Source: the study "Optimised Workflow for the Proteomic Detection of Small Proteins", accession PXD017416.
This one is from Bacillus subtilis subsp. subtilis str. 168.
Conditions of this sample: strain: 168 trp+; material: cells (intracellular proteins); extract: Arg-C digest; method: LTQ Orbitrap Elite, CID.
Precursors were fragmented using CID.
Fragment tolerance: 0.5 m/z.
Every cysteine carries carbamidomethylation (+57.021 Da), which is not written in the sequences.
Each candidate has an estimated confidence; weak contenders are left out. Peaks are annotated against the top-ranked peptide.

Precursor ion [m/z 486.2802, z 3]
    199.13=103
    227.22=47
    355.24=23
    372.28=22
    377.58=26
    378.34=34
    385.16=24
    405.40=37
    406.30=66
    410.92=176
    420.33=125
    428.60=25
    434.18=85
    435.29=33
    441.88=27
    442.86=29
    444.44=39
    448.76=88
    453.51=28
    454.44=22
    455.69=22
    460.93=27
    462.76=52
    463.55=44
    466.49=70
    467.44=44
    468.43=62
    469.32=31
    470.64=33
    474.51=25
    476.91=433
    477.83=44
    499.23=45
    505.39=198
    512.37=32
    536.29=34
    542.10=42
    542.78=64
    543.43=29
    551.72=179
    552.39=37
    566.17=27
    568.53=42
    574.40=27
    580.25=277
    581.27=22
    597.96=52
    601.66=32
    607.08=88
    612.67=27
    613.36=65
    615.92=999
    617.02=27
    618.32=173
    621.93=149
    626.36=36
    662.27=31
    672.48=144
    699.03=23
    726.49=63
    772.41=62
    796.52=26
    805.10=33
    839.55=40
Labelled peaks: 434.18 (y4), 505.39 (y5), 618.32 (y6), 551.72 (y10++), 615.92 (y11++), 410.92 (y11+++), 672.48 (y12++), 448.76 (y12+++), 227.22 (b2), 355.24 (b3), 839.55 (b7), 420.33 (b7++), 476.91 (b8++), 607.08 (y11-H2O++), 199.13 (a2), 435.29 (y4 M+1)
Top candidate: IIKEAFHIATTGR
Chance of being right: 0.99
Modified residues: none; Elemental formula: C66H109N19O18; Theoretical neutral mass: 1455.8198 Da; Matched intensity: 58%; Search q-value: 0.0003; Taxon: Bacillus subtilis; Neutral mass: 1455.819 Da